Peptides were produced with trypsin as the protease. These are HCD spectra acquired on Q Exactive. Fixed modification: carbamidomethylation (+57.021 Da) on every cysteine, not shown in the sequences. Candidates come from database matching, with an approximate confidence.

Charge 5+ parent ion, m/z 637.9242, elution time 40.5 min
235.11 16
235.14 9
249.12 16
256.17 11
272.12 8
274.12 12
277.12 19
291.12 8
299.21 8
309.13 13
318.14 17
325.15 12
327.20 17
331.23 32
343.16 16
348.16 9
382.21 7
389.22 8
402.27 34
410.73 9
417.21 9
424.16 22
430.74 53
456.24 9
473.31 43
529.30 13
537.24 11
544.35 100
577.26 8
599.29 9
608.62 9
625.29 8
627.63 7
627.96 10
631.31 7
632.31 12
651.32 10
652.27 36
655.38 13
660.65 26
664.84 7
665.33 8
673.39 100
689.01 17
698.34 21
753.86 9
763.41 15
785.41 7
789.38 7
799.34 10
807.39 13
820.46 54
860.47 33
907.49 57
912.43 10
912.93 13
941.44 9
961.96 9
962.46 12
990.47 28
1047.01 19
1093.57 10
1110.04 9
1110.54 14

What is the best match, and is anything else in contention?
GHNDLDFKNAHKEPGYVGLWSFEAAALAK
Estimated confidence: 99%

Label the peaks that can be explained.
int. SF: 235.11
int. FE-CO: 249.12
int. AAL: 256.17
int. EAA: 272.12
int. WS: 274.12
int. FE: 277.12
b3-H2O: 291.12
b3: 309.13
int. PGY: 318.14
int. AAAL: 327.20
y3: 331.23
int. NDL: 343.16
int. FEA: 348.16
y4: 402.27
y8++: 410.73
int. PGYV: 417.21
b4: 424.16
y5: 473.31
b5: 537.24
y6: 544.35
b16+++: 608.62
b11++: 625.29
b6: 652.27
y7-H2O: 655.38
b18+++: 660.65
y7: 673.39
b19+++: 698.34
b13++: 753.86
y14++: 763.41
b21+++: 789.38
b7: 799.34
y8: 820.46
y9: 907.49
b16++: 912.43
b16++ isotope: 912.93
b17++: 961.96
b17++ isotope: 962.46
b18++: 990.47
b19++: 1047.01
y10: 1093.57

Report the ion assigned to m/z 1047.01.
The identity of the m/z 1047.01 peak is b19++: the first 19 residues (GHNDLDFKNAHKEPGYVGL), charge 2+.

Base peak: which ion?
m/z 544.35 represents y6, namely the last 6 residues (AAALAK), charge 1+.

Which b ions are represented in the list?
b3, b4, b5, b6, b7, b11, b13, b16, b17, b18, b19 and b21.

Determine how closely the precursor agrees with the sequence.
Computed m/z 637.9219, giving +3.6 ppm error.